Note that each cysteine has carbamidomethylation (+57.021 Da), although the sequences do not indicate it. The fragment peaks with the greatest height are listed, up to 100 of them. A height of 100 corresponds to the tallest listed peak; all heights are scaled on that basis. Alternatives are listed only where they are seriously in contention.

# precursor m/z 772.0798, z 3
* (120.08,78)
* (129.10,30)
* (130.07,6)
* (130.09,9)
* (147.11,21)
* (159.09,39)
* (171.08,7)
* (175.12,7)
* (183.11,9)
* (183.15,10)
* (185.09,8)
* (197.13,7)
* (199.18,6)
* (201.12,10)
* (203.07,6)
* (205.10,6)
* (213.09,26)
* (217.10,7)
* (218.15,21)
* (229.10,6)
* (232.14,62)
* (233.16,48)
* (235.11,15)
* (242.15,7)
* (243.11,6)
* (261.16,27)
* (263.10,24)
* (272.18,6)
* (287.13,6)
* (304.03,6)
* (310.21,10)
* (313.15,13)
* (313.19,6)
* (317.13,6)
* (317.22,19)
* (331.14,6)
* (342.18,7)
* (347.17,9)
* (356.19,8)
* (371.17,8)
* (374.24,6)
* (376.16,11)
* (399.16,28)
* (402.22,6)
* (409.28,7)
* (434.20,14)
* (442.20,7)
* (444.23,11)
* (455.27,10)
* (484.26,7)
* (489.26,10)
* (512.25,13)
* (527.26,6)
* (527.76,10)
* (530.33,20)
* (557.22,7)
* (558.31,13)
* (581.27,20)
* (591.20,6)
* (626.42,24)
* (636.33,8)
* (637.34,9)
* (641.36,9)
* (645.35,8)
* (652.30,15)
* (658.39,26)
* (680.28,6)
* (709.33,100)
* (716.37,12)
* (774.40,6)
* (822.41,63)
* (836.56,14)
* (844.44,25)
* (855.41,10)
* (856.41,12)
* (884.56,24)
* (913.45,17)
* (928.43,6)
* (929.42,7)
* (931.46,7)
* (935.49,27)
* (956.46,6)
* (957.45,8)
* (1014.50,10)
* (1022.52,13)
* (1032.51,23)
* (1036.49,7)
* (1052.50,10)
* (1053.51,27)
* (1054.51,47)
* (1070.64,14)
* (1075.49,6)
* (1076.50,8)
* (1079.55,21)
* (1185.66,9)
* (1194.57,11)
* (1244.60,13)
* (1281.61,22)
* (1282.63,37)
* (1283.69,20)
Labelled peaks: 147.11: y1 +K, 218.15: y2 +A, 317.22: y3 +V, 530.33: y5 +NV, 658.39: y6 +Q, 884.56: y8 +II, 1070.64: y9 +W, 1185.66: y10 +D, 402.22: b3 +KLC, 558.31: b5 +GV, 645.35: b6 +S, 716.37: b7 +A, 844.44: b9 +GA, 931.46: b10 +S, 1032.51: b11 +T, 1244.60: b13 +PD, 129.10: y1-H2O, 130.09: y1-NH3, 201.12: y2-NH3, 641.36: y6-NH3, 913.45: b10-H2O, 1014.50: b11-H2O, 287.13: internal SAGA, 313.19: internal NVV, 317.13: internal CGV, 331.14: internal LCG, 342.18: internal QNV, 356.19: internal IQN, 399.16: internal PDW, 512.25: internal PDWI, 159.09: immonium W
Call: KLCGVSAGASTPDWIIQNVVAK, 99%
Modified residues: only the fixed ones
Mass error: +1.1 ppm
Bond coverage: 15 of 21
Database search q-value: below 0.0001
Protein: 4-hydroxy-3-methylbut-2-enyl diphosphate reductase (ispH, A0AAI8MLJ8)
Species: Helicobacter cinaedi
Precursor neutral mass: 2313.218 Da

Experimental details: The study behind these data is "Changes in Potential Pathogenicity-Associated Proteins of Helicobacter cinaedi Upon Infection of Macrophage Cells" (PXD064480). The sample material stems from Helicobacter cinaedi CCUG 18818 = ATCC BAA-847. Recorded for this sample: strain: ATCC BAA-847. The protease used was trypsin. Recorded on Q Exactive HF.